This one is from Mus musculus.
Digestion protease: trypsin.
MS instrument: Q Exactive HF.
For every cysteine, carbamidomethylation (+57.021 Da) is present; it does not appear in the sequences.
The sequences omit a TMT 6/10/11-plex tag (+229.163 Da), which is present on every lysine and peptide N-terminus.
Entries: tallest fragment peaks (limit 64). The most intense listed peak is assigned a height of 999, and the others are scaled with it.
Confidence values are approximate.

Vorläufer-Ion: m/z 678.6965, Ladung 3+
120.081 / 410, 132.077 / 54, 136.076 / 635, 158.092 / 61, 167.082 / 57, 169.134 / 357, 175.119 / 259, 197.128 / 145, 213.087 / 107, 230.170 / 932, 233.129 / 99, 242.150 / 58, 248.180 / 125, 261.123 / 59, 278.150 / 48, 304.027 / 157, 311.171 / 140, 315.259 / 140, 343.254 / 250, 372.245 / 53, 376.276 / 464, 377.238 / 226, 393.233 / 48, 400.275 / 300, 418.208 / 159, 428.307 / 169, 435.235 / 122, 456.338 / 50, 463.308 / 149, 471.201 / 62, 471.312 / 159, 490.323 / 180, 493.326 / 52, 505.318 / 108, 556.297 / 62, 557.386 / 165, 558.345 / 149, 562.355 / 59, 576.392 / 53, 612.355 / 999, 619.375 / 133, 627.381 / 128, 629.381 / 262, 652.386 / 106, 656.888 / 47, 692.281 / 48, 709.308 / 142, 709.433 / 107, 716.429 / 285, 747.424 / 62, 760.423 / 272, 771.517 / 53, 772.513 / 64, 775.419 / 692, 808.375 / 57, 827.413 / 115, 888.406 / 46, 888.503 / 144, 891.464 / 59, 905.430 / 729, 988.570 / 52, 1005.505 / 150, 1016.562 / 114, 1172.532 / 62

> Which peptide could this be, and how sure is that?
LGPN(+0.98)YLQIPVNCPYR (very high)

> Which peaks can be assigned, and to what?
m/z 136.076: imm. Y
m/z 158.092: y1-NH3
m/z 169.134: int PV-CO
m/z 175.119: y1
m/z 197.128: int PV
m/z 213.087: int PN(+0.98)
m/z 230.170: cleaved tag
m/z 233.129: int PY-CO
m/z 242.150: int LQ
m/z 261.123: int PY
m/z 311.171: int PVN
m/z 315.259: a1
m/z 343.254: b1
m/z 400.275: b2
m/z 418.208: y3-NH3
m/z 435.235: y3
m/z 471.201: int PVNC
m/z 612.355: b4
m/z 692.281: y5-NH3
m/z 709.308: y5
m/z 747.424: a5
m/z 775.419: b5
m/z 808.375: y6
m/z 888.406: y7-NH3
m/z 888.503: b6
m/z 905.430: y7
m/z 988.570: a7
m/z 1016.562: b7

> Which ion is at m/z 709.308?
You are looking at y5 at m/z 709.308, which corresponds to the last 5 residues (NCPYR), charge 1+.

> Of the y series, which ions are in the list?
y1, y3, y5, y6 and y7.